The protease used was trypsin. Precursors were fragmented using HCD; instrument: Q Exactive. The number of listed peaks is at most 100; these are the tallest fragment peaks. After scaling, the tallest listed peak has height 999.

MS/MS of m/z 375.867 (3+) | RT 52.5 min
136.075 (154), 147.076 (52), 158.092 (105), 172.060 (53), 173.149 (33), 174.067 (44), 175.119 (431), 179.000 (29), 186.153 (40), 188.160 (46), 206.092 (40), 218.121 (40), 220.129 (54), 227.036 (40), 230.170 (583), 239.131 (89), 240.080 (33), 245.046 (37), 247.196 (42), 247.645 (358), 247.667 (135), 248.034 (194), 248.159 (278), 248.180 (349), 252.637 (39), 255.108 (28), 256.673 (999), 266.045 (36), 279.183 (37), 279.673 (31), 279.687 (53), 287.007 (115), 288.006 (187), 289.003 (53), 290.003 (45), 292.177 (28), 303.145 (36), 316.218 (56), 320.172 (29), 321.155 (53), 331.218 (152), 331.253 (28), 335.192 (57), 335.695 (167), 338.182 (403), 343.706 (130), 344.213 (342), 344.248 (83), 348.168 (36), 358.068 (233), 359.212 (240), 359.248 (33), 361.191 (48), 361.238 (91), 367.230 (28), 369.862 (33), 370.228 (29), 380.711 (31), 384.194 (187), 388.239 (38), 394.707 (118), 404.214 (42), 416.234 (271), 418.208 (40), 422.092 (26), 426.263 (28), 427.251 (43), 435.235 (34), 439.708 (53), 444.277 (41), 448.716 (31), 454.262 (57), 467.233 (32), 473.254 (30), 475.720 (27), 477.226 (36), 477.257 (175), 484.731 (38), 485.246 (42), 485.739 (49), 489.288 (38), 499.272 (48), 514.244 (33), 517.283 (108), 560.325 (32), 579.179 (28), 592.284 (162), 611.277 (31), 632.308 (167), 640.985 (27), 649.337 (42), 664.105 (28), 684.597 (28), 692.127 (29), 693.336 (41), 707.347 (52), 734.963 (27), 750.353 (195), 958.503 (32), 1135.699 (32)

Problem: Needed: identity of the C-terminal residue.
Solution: The residue is arginine (R).

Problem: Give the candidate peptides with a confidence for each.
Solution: [TMT6plex]-EGTDRYR
Confidence: very high, 99%

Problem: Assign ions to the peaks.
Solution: 230.170 tag ion; 175.119 y1; 338.182 y2; 247.645 y3^2+; 416.234 b2; 359.212 b1; 750.353 y6-17; 384.194 y6^2+; 477.257 y3-17; 632.308 b4; 592.284 y4-17; 136.075 imm(Y); 331.218 a1; 394.707 b5^2+; 517.283 b3; 158.092 y1-17; 239.131 y3-17^2+; 321.155 y2-17; 499.272 b3-18; 693.336 y5-17; 489.288 a3; 388.239 a2; 369.862 precursor-18^3+; 467.233 b6-18^2+; 320.172 y2-18

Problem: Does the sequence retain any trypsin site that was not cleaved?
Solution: After R5; 1 in total.

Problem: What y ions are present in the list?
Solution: y1, y2, y3 and y6.

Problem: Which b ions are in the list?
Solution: b1, b2, b3, b4 and b5.

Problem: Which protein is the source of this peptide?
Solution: Immunoglobulin superfamily member 8 (IGSF8, Q969P0), residues 248 to 254.